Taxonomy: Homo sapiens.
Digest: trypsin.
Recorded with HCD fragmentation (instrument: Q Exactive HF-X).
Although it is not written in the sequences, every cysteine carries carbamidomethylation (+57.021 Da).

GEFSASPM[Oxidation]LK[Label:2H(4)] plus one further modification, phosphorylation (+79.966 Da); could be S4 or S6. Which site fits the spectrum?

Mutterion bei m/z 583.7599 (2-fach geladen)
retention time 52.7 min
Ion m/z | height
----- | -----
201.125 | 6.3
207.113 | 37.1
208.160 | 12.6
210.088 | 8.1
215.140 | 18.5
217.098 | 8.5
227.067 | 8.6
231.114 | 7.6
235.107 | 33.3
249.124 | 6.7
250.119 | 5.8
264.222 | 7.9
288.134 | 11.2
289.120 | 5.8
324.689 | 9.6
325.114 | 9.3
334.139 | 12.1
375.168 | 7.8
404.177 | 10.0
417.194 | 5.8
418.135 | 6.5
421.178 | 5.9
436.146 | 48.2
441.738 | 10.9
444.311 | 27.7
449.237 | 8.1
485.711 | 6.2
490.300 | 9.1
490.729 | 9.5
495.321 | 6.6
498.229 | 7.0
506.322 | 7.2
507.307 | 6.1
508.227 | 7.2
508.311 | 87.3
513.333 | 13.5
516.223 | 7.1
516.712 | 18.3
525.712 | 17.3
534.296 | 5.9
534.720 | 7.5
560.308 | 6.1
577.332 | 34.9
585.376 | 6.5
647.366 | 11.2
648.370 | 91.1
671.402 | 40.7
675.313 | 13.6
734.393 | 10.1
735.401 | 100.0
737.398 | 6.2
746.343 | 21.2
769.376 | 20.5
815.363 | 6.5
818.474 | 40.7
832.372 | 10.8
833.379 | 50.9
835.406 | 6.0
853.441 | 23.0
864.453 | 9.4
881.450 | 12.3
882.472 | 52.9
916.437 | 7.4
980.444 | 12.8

The site of modification is S6; the peptide is GEFSAS[Phospho]PM[Oxidation]LK[Label:2H(4)]. The assignment to S6 agrees with b4+ at 421.178, y5+ at 675.313 and y6+ at 746.343, while the assignment to S4 does not.

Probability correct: 99%
What each peak is: 735.401 [y7-H3PO4+]; 648.370 [y6-H3PO4+]; 508.311 [y4+]; 882.472 [y8-H3PO4+]; 833.379 [y7+]; 207.113 [FS-CO internal]; 577.332 [y5-H3PO4+]; 235.107 [FS internal]; 444.311 [y4-CH4SO+]; 746.343 [y6+]; 769.376 [y7-CH4SO+]; 675.313 [y5+]; 980.444 [y8+]; 334.139 [b3+]; 441.738 [y8-H3PO4++]; 324.689 [y6-H3PO4++]; 490.729 [y8++]; 490.300 [y4-H2O+]; 217.098 [FS-H2O internal]; 264.222 [y2+]; 815.363 [y7-H2O+]; 421.178 [b4+]; 417.194 [y7++]